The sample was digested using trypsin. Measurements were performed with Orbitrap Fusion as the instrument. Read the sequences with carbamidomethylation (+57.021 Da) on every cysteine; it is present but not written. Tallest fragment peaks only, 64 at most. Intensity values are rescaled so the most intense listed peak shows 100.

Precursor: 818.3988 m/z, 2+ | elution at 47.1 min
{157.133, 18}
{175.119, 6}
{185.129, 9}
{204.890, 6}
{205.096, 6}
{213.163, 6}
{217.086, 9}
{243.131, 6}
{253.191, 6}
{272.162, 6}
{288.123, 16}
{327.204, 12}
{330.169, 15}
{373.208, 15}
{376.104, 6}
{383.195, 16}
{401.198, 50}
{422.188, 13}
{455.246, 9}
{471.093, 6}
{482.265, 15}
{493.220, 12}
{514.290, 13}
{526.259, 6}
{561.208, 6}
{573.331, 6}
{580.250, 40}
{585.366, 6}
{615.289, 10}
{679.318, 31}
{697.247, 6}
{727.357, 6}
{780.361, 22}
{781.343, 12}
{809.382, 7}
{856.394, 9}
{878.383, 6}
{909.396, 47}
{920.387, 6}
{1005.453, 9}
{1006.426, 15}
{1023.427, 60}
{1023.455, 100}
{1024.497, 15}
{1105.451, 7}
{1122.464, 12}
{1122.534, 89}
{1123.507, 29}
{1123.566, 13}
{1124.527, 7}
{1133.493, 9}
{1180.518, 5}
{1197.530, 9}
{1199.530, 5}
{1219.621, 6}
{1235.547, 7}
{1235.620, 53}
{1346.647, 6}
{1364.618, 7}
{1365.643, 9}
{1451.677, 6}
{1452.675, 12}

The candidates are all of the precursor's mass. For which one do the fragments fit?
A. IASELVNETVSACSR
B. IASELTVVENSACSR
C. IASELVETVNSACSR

Answer A: IASELVNETVSACSR.

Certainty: 99%
What each peak is: [(157.133, "a2"), (175.119, "y1"), (185.129, "b2"), (272.162, "b3"), (327.204, "internal LVN"), (330.169, "internal SEL"), (373.208, "a4"), (383.195, "b4-H2O"), (401.198, "b4"), (422.188, "y3"), (493.220, "y4"), (514.290, "b5"), (580.250, "y5"), (679.318, "y6"), (780.361, "y7"), (909.396, "y8"), (1005.453, "y9-H2O"), (1006.426, "y9-NH3"), (1023.455, "y9"), (1122.534, "y10"), (1235.620, "y11"), (1346.647, "y12-H2O"), (1451.677, "y13")]